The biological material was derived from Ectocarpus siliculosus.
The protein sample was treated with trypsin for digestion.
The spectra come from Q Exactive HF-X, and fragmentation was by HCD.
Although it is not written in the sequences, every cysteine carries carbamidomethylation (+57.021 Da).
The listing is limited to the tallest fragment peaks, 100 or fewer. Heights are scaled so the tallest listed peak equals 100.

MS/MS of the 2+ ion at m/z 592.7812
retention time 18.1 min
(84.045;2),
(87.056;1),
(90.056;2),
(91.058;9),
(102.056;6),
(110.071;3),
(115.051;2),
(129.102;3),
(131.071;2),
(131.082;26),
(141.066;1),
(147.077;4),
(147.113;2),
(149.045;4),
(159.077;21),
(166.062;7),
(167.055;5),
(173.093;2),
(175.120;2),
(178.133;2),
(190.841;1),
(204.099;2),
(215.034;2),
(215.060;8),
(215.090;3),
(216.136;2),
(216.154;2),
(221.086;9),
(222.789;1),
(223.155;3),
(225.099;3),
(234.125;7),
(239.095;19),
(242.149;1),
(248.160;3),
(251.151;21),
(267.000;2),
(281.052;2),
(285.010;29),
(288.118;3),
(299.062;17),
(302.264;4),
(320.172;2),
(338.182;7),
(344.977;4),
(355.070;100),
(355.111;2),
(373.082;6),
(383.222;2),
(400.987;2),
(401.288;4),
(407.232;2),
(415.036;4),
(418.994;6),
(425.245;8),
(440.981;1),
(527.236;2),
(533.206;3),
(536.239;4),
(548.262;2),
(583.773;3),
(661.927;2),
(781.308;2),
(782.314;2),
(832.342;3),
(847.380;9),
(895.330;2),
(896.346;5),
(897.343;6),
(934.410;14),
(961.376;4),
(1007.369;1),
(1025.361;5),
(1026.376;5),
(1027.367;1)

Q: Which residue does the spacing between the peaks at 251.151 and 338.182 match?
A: Measured gap 87.031 versus residue mass 87.032: a match to serine (S).

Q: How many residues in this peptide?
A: 11 residues in total.

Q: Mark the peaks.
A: y1 +K = 147.113, y2 +T = 248.160, y5 +GNE = 548.262, y8 +PSD = 847.380, y9 +S = 934.410, y10^2 +H = 536.239, b2 +LH = 251.151, b3 +S = 338.182, y1-H2O = 129.102, y10-H2O^2 = 527.236, b3-H2O = 320.172, a2 = 223.155, parent-H2O^2 = 583.773, imm E-H2O = 84.045, imm N = 87.056, imm E = 102.056, imm H = 110.071

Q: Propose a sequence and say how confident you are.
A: LHSPSDGNETK
Match probability: 0.99